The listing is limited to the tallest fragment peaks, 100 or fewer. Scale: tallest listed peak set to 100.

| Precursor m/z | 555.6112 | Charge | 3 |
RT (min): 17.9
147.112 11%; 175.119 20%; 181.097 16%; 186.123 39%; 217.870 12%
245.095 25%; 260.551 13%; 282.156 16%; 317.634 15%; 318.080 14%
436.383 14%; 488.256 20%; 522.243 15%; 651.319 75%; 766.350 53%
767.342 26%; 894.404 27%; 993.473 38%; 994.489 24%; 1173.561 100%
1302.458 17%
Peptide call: KGGGKPM[Oxidation]VQDYQGQR
Confidence: confident, 98%
Modified residues: oxidation on M7 | Elemental formula: C69H113N23O23S | Calculated monoisotopic mass: 1663.8100 Da | Mass error: +1.0 ppm | Backbone bonds with an ion: 7 of 14 | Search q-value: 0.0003 | Residues the ladder does not order: K1-G2, G3-M7, Q12-Q14
Annotated peaks: 1173.561 y_10-CH4SO+, 651.319 y_5+, 766.350 y_6+, 186.123 b_2+, 993.473 y_8+, 894.404 y_7+, 245.095 internal PM[Oxidation], 488.256 y_4+, 175.119 y_1+, 282.156 b_4-H2O+

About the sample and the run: Source species: Madurella mycetomatis. Sample details: strain: MM55; material: mycelia; treatment: iron limitation; time: 7 days; medium: iron-deplete yeast nitrogen base with glucose and glutamine, pH 6.5; extract: SDS lysate, FASP tryptic digest. Peptides were produced with trypsin as the protease. Mass spectrometer: Q Exactive. Fragmentation method: HCD.